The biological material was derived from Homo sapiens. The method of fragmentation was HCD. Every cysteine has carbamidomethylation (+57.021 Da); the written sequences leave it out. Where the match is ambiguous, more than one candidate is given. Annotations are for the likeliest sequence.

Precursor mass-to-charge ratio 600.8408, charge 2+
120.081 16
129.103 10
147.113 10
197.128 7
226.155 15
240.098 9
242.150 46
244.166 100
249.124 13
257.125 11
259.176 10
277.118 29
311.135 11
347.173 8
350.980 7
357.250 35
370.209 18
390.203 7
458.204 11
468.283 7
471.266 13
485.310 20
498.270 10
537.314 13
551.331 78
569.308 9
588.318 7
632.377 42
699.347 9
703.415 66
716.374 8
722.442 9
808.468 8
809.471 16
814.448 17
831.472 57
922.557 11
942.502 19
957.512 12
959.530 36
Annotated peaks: 147.113 (y1), 244.166 (y2), 357.250 (y3), 485.310 (y4), 632.377 (y5), 703.415 (y6), 831.472 (y7), 959.530 (y8), 242.150 (b3), 370.209 (b4), 498.270 (b5), 569.308 (b6), 716.374 (b7), 957.512 (b9), 129.103 (y1-H2O), 226.155 (y2-H2O), 468.283 (y4-NH3), 814.448 (y7-NH3), 942.502 (y8-NH3), 699.347 (b7-NH3), 257.125 (internal-QQ), 347.173 (internal-QAF), 120.081 (imm(F))
Candidates, best first:
1. AGIQQAFQLPK	very high, 99%
Modifications: none | Chemical formula: C55H89N15O15 | Backbone bonds with an ion: 8 of 10 | Protein: E3 SUMO-protein ligase ZBED1 (ZBED1, O96006) | Position in protein: 297-307 | Measured neutral mass: 1199.667 Da | Stretches of unproven order: A1-I3